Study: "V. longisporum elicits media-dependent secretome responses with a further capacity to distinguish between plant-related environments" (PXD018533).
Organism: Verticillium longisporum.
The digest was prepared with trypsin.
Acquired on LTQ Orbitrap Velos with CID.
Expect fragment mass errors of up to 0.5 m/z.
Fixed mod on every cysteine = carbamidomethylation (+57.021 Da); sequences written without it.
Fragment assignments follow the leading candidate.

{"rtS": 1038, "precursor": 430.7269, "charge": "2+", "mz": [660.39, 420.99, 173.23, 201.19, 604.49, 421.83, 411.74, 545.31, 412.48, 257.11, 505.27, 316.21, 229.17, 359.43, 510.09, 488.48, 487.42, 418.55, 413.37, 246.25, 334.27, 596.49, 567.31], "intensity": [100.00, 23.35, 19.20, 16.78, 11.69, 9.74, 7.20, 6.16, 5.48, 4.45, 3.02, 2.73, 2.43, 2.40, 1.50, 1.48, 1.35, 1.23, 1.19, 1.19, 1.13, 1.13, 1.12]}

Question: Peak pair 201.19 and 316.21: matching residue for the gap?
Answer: The gap amounts to 115.02; the matching residue is aspartate (D) at residue mass 115.03.

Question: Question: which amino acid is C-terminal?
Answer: R = arginine.

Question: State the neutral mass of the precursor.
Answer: The neutral mass is 859.439 Da, from (m/z − 1.00728) × 2.

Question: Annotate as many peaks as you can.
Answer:
246.25 y2 +AR
359.43 y3 +L
545.31 y5 +GE
660.39 y6 +D
201.19 b2 +TV
316.21 b3 +D
229.17 y2-NH3
173.23 a2

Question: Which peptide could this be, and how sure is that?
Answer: TVDGELAR - firm

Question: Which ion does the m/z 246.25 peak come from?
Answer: It is y2 at m/z 246.25: the last 2 residues (AR), charge 1+.

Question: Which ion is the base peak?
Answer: The m/z 660.39 peak is y6, meaning the last 6 residues (DGELAR), charge 1+.